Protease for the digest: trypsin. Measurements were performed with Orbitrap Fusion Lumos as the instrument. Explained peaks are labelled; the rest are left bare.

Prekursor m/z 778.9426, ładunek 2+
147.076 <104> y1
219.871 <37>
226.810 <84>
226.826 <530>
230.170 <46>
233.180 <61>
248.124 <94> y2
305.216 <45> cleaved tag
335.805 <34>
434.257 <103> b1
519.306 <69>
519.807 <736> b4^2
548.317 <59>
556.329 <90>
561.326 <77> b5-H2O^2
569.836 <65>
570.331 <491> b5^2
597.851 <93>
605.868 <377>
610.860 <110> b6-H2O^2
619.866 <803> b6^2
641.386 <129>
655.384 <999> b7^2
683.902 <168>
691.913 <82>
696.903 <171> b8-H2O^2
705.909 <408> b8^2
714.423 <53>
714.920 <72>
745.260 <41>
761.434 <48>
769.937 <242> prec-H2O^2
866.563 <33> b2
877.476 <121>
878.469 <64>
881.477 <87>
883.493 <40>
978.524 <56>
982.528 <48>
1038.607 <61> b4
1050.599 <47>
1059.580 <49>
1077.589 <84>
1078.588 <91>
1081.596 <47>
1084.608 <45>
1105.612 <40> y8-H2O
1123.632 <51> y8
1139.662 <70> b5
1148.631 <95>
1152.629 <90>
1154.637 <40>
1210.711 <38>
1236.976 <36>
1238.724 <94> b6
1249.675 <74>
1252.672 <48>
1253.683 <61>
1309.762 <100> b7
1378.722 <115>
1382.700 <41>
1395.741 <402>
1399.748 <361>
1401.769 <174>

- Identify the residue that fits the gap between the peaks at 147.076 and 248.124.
  A gap of 101.048 fits threonine (T), residue mass 101.048.

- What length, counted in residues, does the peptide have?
  9 residues.

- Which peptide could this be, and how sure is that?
    (+304.21)-EK(+304.21)GDTVATQ [0.99]

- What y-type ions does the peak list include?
  y1, y2 and y8.

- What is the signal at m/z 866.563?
  m/z 866.563 is identified as b2, representing the first 2 residues (EK), charge 1+.

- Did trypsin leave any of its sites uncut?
  It contains 1, located after K2.